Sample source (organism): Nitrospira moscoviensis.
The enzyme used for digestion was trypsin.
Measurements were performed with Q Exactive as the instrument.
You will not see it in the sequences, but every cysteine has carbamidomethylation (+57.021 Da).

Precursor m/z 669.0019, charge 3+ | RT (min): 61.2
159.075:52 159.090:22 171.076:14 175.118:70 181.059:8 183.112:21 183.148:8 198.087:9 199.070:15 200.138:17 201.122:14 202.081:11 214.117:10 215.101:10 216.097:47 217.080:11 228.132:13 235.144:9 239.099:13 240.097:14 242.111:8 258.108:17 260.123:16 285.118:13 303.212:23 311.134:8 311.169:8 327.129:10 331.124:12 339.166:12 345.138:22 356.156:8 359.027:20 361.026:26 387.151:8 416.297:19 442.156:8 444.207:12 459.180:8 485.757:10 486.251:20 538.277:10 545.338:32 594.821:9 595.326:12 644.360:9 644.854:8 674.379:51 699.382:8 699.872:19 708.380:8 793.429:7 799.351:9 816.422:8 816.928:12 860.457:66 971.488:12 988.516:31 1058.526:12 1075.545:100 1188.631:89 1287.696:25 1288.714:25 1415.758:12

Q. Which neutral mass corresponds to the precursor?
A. Applying (m/z − 1.00728) × 3 yields 2003.984 Da.

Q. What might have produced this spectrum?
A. SATNSEQVLSQWEEIKR (very high)

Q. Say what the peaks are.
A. {"b2": 159.08, "immonium W": 159.09, "y1": 175.12, "LS-H2O internal": 183.11, "TN-H2O internal": 198.09, "SE-H2O internal": 199.07, "y3-NH3²⁺": 200.14, "LS internal": 201.12, "NS internal": 202.08, "TN internal": 216.10, "SE internal": 217.08, "QV internal": 228.13, "EQ-H2O internal": 240.10, "b3-H2O": 242.11, "EQ internal": 258.11, "b3": 260.12, "y2": 303.21, "SEQ-H2O internal": 327.13, "NSE internal": 331.12, "SEQ internal": 345.14, "b4-H2O": 356.16, "y3": 416.30, "SEQV internal": 444.21, "NSEQ internal": 459.18, "y7-H2O²⁺": 485.76, "y7-NH3²⁺": 486.25, "y8²⁺": 538.28, "y4": 545.34, "y9²⁺": 594.82, "y9²⁺ isotope": 595.33, "y10²⁺": 644.36, "y5": 674.38, "y11-H2O²⁺": 699.38, "y11-NH3²⁺": 699.87, "y11²⁺": 708.38, "b8-H2O": 799.35, "y13²⁺": 816.42, "y13²⁺ isotope": 816.93, "y6": 860.46, "y7-NH3": 971.49, "y7": 988.52, "y8-NH3": 1058.53, "y8": 1075.55, "y9": 1188.63, "y10": 1287.70, "y11": 1415.76}

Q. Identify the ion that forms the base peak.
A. The annotation at m/z 1075.545 is y8, which stands for the last 8 residues (SQWEEIKR), charge 1+.

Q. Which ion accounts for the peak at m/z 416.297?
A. The ion observed at m/z 416.297 is y3. It represents the last 3 residues (IKR), charge 1+.